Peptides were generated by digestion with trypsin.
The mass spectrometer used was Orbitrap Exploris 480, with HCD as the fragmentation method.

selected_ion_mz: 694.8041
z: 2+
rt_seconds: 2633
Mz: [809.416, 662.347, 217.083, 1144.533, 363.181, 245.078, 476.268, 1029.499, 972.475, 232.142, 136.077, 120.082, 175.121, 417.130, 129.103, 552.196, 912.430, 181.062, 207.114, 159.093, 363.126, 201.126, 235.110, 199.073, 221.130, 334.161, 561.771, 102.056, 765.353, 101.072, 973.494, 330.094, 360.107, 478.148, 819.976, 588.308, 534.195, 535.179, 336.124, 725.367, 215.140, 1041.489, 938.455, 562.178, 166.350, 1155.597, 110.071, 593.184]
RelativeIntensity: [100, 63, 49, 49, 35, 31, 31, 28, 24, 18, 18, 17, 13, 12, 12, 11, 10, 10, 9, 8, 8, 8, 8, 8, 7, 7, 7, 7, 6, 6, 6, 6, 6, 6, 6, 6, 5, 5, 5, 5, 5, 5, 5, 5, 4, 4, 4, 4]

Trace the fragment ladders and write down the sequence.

Precursor m/z 694.8041, charge 2+, neutral mass 1387.594 Da.

y ladder from the C-terminus, baseline water + proton = 19.018:
y1 175.121: +156.103 = R
y2 232.142: +57.021 = G
y3 363.181: +131.039 = M
y4 476.268: +113.087 = L/I
y5 662.347: +186.079 = W
y6 809.416: +147.069 = F
y7 972.475: +163.059 = Y
y8 1029.499: +57.024 = G
y9 1144.533: +115.034 = D
From the final y ion to the full peptide (MH+): 244.07 = a gap (could be D + E, in either order)

b ions, from the N-terminus, starting at a proton (1.007):
b2 245.078: +244.071 = a gap (could be D + E, or M(+15.99) + P, in either order)
b3 360.107: +115.029 = D
b4 417.130: +57.023 = G

These steps get as far as [244.071]DGYFWLMGR, leaving the gaps open. L stands for leucine or isoleucine, which have the same mass.

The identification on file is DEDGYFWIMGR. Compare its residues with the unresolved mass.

244.071 = DE (calculated 244.070)
The whole peptide comes to 1387.587 Da, against 1387.594 measured.

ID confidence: 0.99
Identified fragments: y6 = 809.416 | y5 = 662.347 | a2 = 217.083 | y9 = 1144.533 | y3 = 363.181 | b2 = 245.078 | y4 = 476.268 | y8 = 1029.499 | y7 = 972.475 | y2 = 232.142 | Imm-Y = 136.077 | Imm-F = 120.082 | y1 = 175.121 | b4 = 417.130 | Imm-W = 159.093 | Imm-E = 102.056 | b3 = 360.107 | internal DGY = 336.124 | b5-H2O = 562.178